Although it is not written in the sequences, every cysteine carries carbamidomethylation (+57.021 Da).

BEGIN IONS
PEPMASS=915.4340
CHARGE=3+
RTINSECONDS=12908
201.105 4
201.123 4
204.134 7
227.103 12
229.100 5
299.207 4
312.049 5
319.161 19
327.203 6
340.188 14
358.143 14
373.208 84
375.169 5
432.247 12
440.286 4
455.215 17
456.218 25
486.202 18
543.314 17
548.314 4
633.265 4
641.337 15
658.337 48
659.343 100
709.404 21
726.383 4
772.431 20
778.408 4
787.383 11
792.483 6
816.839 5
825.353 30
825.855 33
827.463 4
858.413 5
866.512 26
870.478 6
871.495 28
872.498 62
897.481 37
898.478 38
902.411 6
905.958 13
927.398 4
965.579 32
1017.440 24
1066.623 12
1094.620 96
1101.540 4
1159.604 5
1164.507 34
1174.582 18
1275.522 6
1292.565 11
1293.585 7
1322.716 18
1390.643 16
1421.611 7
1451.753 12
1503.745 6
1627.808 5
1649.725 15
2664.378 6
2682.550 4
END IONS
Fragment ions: 201.105 = int(PM-CO); 227.103 = int(EP); 229.100 = int(PM); 340.188 = int(LPE); 358.143 = int(EPM); 373.208 = y3; 486.202 = int(PMEQ); 543.314 = y5; 658.337 = y6; 659.343 = y6 isotope; 726.383 = b13++; 787.383 = y7; 816.839 = y14-NH3++; 825.353 = y14++; 825.855 = y14++ isotope; 866.512 = b8; 902.411 = y8; 965.579 = b9; 1017.440 = y9; 1066.623 = a10; 1094.620 = b10; 1164.507 = y10; 1292.565 = y11; 1322.716 = b12; 1421.611 = y12; 1451.753 = b13
Rank 1: TTTPRPVIVEPMEQFDDEDGLPEK at M+1
Confidence: highly likely, 90%
Alternative assignments: none in contention
Calculated monoisotopic mass: 2742.3058 Da | Cleavages seen: 12 of 23 | From protein: Paraspeckle component 1 (PSPC1, Q8WXF1) | Position in protein: 224-247 | Organism: Homo sapiens | Neutral mass: 2743.280 Da (M+1 peak)

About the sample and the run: Source organism: Homo sapiens. The sample: material: cell lysate tryptic digest; method: 1D RP UHPLC-MS/MS, 480 min gradient. Acquired with HCD fragmentation.